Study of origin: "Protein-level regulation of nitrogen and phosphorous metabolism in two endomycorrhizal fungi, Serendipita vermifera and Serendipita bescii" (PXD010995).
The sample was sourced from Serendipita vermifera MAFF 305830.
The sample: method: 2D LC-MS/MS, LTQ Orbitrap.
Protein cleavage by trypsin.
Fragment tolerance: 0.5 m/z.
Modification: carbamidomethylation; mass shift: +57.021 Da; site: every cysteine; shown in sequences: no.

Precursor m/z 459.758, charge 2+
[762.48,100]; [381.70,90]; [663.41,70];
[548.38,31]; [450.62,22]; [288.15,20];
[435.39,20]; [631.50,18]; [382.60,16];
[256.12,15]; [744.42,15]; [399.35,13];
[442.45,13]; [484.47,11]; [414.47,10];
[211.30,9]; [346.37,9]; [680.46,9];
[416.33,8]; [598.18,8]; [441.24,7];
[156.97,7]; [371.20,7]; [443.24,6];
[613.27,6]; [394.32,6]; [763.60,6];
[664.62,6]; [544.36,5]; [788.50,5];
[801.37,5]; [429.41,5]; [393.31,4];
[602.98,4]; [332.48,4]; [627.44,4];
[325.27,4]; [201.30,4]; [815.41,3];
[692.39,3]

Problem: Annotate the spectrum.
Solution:
| m/z | ion |
|---|---|
| 288.15 | y2 +LR |
| 435.39 | y3 +M(ox) |
| 548.38 | y4 +L |
| 663.41 | y5 +D |
| 332.48 | y5 2+ |
| 762.48 | y6 +V |
| 381.70 | y6 2+ |
| 256.12 | b3 +GVV |
| 371.20 | b4 +D |
| 484.47 | b5 +L |
| 631.50 | b6 +M(ox) |
| 744.42 | b7 +L |
| 613.27 | b6-H2O |
| 450.62 | p-H2O 2+ |
| 763.60 | y6 13C |

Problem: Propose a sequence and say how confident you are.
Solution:
1. GVVDLM(ox)LR 0.99

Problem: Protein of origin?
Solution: Prenylcysteine lyase domain-containing protein (M408DRAFT_198508, A0A0C3AN61), residues 319 to 326.

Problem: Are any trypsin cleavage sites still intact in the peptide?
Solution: Zero missed sites.

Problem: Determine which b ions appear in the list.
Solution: b3, b4, b5, b6 and b7.

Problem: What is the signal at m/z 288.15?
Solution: m/z 288.15 is labelled y2, which refers to the last 2 residues (LR), charge 1+.